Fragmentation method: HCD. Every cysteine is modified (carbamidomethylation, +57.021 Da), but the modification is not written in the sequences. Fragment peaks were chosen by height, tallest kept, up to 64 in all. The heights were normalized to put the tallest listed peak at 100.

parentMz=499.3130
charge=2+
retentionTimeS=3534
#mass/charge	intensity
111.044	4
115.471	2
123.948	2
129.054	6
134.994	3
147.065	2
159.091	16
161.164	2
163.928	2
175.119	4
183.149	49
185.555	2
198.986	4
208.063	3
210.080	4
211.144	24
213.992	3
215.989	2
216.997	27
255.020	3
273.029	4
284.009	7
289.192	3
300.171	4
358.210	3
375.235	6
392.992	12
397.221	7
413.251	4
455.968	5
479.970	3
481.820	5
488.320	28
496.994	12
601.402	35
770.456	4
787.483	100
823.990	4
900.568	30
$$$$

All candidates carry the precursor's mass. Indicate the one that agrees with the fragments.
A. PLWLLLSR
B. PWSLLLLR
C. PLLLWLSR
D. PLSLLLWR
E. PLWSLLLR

Candidate A, PLWLLLSR.

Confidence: 99%
Ions assigned: 159.091 = imm. W, 175.119 = y1, 183.149 = a2, 211.144 = b2, 300.171 = LW internal, 358.210 = y3-NH3, 375.235 = y3, 397.221 = b3, 488.320 = y4, 601.402 = y5, 770.456 = y6-NH3, 787.483 = y6, 900.568 = y7